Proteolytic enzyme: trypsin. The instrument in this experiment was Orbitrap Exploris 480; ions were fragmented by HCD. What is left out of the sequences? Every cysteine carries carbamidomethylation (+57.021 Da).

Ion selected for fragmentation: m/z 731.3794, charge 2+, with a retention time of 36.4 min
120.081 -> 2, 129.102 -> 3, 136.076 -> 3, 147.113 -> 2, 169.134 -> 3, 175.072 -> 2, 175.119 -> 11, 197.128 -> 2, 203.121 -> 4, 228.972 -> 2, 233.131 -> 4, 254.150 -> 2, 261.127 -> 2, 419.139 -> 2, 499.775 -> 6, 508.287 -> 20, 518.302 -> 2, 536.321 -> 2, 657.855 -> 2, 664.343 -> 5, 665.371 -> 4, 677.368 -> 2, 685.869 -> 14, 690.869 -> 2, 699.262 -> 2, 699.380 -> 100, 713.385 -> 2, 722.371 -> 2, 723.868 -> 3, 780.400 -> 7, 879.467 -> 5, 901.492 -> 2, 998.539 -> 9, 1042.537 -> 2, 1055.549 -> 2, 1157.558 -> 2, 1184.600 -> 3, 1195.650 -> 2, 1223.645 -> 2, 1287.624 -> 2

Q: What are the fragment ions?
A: 175.119 = y1; 536.321 = y4; 665.371 = y5; 508.287 = y8++; 657.855 = y11++; 261.127 = b2; 1287.624 = b11; 518.302 = y4-H2O; 901.492 = y7-NH3; 998.539 = y8-NH3; 499.775 = y8-NH3++; 1184.600 = y10-NH3; 197.128 = b2-CH4SO; 254.150 = b3-CH4SO; 1223.645 = b11-CH4SO; 233.131 = a2; 699.380 = parent-CH4SO++; 722.371 = parent-H2O++; 120.081 = imm(F)

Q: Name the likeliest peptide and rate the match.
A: M(ox)LGEPPREFTIR 99%

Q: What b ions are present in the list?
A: b2 and b11.